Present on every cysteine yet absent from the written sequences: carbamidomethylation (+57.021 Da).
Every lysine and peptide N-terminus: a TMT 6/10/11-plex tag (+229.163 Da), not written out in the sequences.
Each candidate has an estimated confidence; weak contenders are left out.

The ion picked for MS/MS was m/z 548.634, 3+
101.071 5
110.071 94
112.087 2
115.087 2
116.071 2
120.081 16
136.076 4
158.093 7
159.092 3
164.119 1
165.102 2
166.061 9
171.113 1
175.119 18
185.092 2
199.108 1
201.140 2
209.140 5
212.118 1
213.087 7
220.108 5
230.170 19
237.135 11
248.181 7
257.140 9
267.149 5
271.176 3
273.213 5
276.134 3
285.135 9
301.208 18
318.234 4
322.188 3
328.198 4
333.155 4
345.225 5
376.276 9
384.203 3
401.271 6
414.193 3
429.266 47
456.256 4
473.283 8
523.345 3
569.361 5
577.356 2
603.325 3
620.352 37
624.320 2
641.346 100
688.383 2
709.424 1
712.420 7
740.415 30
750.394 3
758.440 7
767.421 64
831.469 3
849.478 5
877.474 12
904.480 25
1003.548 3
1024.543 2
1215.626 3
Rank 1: AQPDVHFFQGLR - 0.99
PTMs: only the fixed ones | Formula: C73[13C]4H115N20[15N]O19 | Monoisotopic mass: 1642.8783 Da | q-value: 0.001 | Protein match: Epidermal growth factor receptor kinase substrate 8-like protein 1 (EPS8L1, Q8TE68) | Neutral mass: 1642.880 Da | Residues whose order the peaks leave open: P3-D4, G10-L11
Ions assigned:
| m/z | ion |
|---|---|
| 101.071 | imm Q |
| 110.071 | imm H |
| 112.087 | imm R-NH3 |
| 120.081 | imm F |
| 158.093 | y1-NH3 |
| 171.113 | internal GL |
| 175.119 | y1 |
| 185.092 | internal PD-CO |
| 209.140 | internal VH-CO |
| 213.087 | internal PD |
| 230.170 | whole tag |
| 237.135 | internal VH |
| 257.140 | internal HF-CO |
| 271.176 | y2-NH3 |
| 273.213 | a1 |
| 276.134 | internal FQ |
| 285.135 | internal HF |
| 301.208 | b1 |
| 328.198 | y3-NH3 |
| 333.155 | internal FQG |
| 345.225 | y3 |
| 384.203 | internal VHF |
| 401.271 | a2 |
| 429.266 | b2 |
| 456.256 | y4-NH3 |
| 473.283 | y4 |
| 603.325 | y5-NH3 |
| 620.352 | y5 |
| 624.320 | b4-NH3 |
| 641.346 | b4 |
| 712.420 | a5 |
| 740.415 | b5 |
| 750.394 | y6-NH3 |
| 767.421 | y6 |
| 849.478 | a6 |
| 877.474 | b6 |
| 904.480 | y7 |
| 1003.548 | y8 |
| 1024.543 | b7 |
| 1215.626 | y10 |

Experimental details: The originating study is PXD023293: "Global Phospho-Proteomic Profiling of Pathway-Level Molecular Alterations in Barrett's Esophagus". Source organism: Homo sapiens. Experimental condition: material: esophageal biopsy; multiplexed: Barrett's esophagus, paired adjacent normal and non-Barrett's control biopsies. The peptides come from proteins digested with trypsin. Instrument for these spectra: Q Exactive HF-X. Fragment peaks have been charge-reduced to 1+ wherever their charge could be determined.